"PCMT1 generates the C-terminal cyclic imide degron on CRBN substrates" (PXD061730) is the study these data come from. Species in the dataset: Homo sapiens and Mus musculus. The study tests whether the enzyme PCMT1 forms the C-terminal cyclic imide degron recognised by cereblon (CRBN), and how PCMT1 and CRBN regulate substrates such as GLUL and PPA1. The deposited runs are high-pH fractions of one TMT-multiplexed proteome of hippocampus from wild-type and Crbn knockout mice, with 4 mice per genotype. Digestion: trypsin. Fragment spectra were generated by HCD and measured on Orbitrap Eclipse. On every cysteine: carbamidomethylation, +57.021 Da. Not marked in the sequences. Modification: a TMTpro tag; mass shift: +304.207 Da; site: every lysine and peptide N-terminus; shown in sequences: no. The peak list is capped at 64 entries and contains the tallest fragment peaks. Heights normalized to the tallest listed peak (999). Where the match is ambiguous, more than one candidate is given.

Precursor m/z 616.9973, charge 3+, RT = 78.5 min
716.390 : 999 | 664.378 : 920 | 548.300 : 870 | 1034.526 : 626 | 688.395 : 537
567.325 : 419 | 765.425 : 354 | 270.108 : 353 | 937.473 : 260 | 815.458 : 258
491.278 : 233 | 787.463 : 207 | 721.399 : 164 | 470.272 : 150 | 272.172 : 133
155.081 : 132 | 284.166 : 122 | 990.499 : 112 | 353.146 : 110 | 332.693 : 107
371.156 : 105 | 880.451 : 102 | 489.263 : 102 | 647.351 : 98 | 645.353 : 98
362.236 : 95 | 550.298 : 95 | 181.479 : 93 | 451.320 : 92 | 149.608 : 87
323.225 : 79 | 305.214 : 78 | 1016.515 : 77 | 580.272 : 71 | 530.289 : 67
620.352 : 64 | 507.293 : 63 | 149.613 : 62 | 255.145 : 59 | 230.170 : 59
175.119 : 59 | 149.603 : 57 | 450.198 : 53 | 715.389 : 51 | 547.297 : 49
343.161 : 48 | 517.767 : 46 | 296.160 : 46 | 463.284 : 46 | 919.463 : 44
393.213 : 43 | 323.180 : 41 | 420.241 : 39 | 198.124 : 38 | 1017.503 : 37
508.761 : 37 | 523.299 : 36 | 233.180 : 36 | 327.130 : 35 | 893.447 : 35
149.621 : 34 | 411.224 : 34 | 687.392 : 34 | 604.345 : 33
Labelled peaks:
m/z 175.12: y(1)
m/z 272.17: y(2)
m/z 470.27: y(4)
m/z 567.33: y(5)
m/z 284.17: y(5)(2+)
m/z 664.38: y(6)
m/z 332.69: y(6)(2+)
m/z 765.43: y(7)
m/z 880.45: y(8)
m/z 937.47: y(9)
m/z 1034.53: y(10)
m/z 517.77: y(10)(2+)
m/z 362.24: b(1)
m/z 491.28: b(2)
m/z 548.30: b(3)
m/z 645.35: b(4)
m/z 716.39: b(5)
m/z 815.46: b(6)
m/z 255.15: y(2)-NH3
m/z 550.30: y(5)-NH3
m/z 647.35: y(6)-NH3
m/z 919.46: y(9)-H2O
m/z 1016.52: y(10)-H2O
m/z 1017.50: y(10)-NH3
m/z 508.76: y(10)-H2O(2+)
m/z 530.29: b(3)-H2O
m/z 463.28: a(2)
m/z 688.40: a(5)
m/z 787.46: a(6)
m/z 155.08: int(GP)
m/z 270.11: int(PGD)
m/z 296.16: int(TPP)
m/z 371.16: int(PGDT)
m/z 393.21: int(TPPP)
m/z 305.21: tag ion
Leading candidate: GEGPAVPGDTPPPTPR
How sure: 0.99
Calculated mass: 1847.9702 Da
Intensity explained: 81%
Bonds covered: 14 of 15
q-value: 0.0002
Source protein: Liprin-alpha-3 (Ppfia3, P60469)
Location: 705-720
Precursor neutral mass: 1847.970 Da